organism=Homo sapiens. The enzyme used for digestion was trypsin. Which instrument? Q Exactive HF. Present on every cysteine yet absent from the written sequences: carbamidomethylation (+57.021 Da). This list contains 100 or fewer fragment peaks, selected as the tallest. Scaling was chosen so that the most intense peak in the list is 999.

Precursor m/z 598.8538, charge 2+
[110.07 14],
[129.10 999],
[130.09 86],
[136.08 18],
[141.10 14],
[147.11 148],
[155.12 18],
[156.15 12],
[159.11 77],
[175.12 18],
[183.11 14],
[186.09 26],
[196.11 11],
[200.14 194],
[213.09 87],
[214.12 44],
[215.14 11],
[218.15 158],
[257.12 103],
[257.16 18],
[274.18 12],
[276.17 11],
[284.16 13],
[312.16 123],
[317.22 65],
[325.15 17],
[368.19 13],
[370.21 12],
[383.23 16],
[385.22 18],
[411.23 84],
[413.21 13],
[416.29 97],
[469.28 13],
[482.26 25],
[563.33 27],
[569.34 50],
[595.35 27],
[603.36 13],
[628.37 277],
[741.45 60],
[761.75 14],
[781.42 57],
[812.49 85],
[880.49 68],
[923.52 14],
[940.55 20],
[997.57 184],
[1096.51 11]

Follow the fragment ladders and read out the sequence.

Neutral precursor mass: 1195.693 Da, from m/z 598.8538 at charge 2+.

Start at 19.018 (water plus a proton) and follow the y series from the C-terminus:
y1 147.11: +128.09 = K
y2 218.15: +71.04 = A
y3 317.22: +99.07 = V
y4 416.29: +99.07 = V
y6 628.37: +212.08 = a gap consistent with D + P
y7 741.45: +113.08 = L/I
y8 812.49: +71.04 = A
y9 940.55: +128.06 = Q
y10 997.57: +57.02 = G
Delta (MH+ - last y): 199.13 = a gap consistent with A + K

We read the b series from the N-terminus, starting from a proton (1.007):
b2 200.14: +199.13 = a gap consistent with A + K
b3 257.16: +57.02 = G
b4 385.22: +128.06 = Q
b6 569.34: +184.12 = a gap consistent with A + L/I
b8 781.42: +212.08 = a gap consistent with D + P
b9 880.49: +99.07 = V
Delta mass, final b ion to full peptide (MH+ minus water): 298.20 = an unresolved gap

Result: <gap 199.13>GQAL<gap 212.08>VVAK, incomplete where a mass is shown. Each L may be isoleucine.

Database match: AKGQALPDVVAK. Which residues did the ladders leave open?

Gap 199.13 -> AK (199.132)
Gap 212.08 -> PD (212.080)
Total: 1195.692 Da calculated, 1195.693 Da from the precursor.

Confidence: almost certain
Fragment matches:
129.10  y(1)-H2O+
130.09  y(1)-NH3+
147.11  y(1)+
183.11  b(2)-NH3+
186.09  internal-GQ
200.14  b(2)+
213.09  internal-PD
218.15  y(2)+
257.12  internal-GQA
257.16  b(3)+
276.17  b(6)-H2O++
312.16  internal-PDV
317.22  y(3)+
368.19  b(4)-NH3+
370.21  internal-GQAL
385.22  b(4)+
411.23  internal-PDVV
416.29  y(4)+
482.26  internal-PDVVA
563.33  y(11)++
569.34  b(6)+
628.37  y(6)+
741.45  y(7)+
781.42  b(8)+
812.49  y(8)+
880.49  b(9)+
923.52  y(9)-NH3+
940.55  y(9)+
997.57  y(10)+